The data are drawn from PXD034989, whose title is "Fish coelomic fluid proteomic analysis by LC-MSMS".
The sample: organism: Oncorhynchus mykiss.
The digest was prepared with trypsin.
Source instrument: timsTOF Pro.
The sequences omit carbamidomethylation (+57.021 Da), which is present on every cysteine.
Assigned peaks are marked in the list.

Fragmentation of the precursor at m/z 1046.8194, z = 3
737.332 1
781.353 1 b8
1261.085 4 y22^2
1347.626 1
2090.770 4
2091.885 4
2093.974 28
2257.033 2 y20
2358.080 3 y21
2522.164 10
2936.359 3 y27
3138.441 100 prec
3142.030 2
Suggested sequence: AMTGSGIYTPSTSIYHHAFHHPGEPEEGK
Match probability: 60%
Also possible: something unlisted - 40%
Observed mass: 3137.436 Da